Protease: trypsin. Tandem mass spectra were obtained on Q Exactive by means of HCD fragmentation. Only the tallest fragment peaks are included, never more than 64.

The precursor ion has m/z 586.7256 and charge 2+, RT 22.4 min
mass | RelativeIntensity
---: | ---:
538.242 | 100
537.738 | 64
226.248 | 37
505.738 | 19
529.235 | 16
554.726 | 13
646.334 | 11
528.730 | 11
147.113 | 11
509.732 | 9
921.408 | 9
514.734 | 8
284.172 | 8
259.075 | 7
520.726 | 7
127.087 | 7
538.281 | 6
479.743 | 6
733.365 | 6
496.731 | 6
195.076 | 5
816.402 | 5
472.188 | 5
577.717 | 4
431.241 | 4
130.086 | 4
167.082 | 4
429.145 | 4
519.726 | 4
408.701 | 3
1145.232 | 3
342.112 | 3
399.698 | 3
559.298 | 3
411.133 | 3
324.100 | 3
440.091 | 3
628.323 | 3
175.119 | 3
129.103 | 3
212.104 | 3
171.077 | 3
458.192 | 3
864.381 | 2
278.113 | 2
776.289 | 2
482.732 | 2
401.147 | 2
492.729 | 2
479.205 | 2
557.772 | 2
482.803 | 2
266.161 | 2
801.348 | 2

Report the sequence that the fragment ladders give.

The neutral mass calculated from the precursor m/z 586.7256 and charge 2+ is 1171.437 Da.

From a start of water plus a proton (19.018), the y ions read from the C-terminal end:
y1 147.113: +128.095 = K
y2 284.172: +137.059 = H
y3 431.241: +147.069 = F
y4 559.298: +128.057 = Q
y5 646.334: +87.036 = S
y6 733.365: +87.031 = S
The whole peptide (MH+) lies 439.08 above the last y ion, matching a gap of unknown composition

b ladder, read from the N-terminal end, beginning with a proton (1.007):
b2 259.075: +258.068 = a gap consistent with E + E
b3 440.091: +181.016 = T(+79.97)

So far the sequence reads <gap 258.068>T(ph)SSQFHK, with masses in place of the unread parts.

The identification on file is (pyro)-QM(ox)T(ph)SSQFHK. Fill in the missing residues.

258.068: (pyro)-QM(ox), 258.067 by calculation
The whole peptide comes to 1171.437 Da, against 1171.437 measured.

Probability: 0.98
Peaks accounted for: 147.113 y1 +K, 284.172 y2 +H, 431.241 y3 +F, 559.298 y4 +Q, 646.334 y5 +S, 733.365 y6 +S, 259.075 b2 +(pyro)-QM(ox), 440.091 b3 +T(ph), 129.103 y1-H2O, 130.086 y1-NH3, 266.161 y2-H2O, 628.323 y5-H2O, 816.402 y7-H3PO4, 408.701 y7-H3PO4^2, 195.076 b2-CH4SO, 342.112 b3-H3PO4, 429.145 b4-H3PO4, 537.738 p-H3PO4^2, 554.726 p-CH4SO^2, 577.717 p-H2O^2